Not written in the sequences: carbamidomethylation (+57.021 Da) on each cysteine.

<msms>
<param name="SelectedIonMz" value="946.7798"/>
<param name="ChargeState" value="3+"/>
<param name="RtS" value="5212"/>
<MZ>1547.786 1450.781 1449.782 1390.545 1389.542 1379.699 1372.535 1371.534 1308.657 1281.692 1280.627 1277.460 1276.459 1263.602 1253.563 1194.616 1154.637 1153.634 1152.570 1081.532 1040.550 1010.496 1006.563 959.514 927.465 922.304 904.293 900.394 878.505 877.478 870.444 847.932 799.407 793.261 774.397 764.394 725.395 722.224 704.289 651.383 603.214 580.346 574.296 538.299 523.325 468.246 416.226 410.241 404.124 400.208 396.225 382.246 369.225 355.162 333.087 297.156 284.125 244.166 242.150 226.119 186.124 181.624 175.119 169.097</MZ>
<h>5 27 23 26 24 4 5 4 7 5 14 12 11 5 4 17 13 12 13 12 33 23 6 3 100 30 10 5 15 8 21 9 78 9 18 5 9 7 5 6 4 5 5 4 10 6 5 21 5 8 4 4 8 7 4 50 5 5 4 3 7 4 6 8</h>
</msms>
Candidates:
1. DCGASCAAEPDAALPAQLLGAPQSASGPR | 0.99
Elemental formula: C116H188N36O43S2 | Precursor mass error: +3.6 ppm | Share of listed intensity explained: 73% | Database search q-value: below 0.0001 | Source protein: procollagen-proline 3-dioxygenase (P3h3, A0A8C2LBU3) | Protein positions: 79-107 | Protein's organism: Cricetulus griseus | Measured neutral mass: 2837.318 Da
Ions assigned: y1 (175.119) | y4 (416.226) | y6 (574.296) | y8 (799.407) | y8++ (400.208) | y9 (870.444) | y10 (927.465) | y11 (1040.550) | y12 (1153.634) | y13 (1281.692) | y15 (1449.782) | y15++ (725.395) | b3 (333.087) | b4 (404.124) | b7 (722.224) | b8 (793.261) | b9 (922.304) | b13 (1276.459) | b14 (1389.542) | b9-H2O (904.293) | b14-H2O (1371.534) | PA internal (169.097) | PQ internal (226.119) | QL internal (242.150) | PDA internal (284.125) | PAQ internal (297.156) | PDAA internal (355.162) | LPAQ internal (410.241) | PDAAL internal (468.246) | PAQLL internal (523.325) | PAQLLG internal (580.346) | y12 isotope (1154.637) | b13 isotope (1277.460) | b14-H2O isotope (1372.535) | b14 isotope (1390.545) | y15 isotope (1450.781)

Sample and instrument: The sample was sourced from Cricetulus griseus. Experimental condition: strain: CHO-K1GS (non-antibody producing); material: cell pellet; medium: CD FortiCHO with 4 mM L-glutamine; treatment: cycloheximide before harvest; dose: 100 µg/ml for 5 min; time: 96 h (exponential phase). Proteins were proteolysed with trypsin. Acquired on Orbitrap Eclipse with HCD.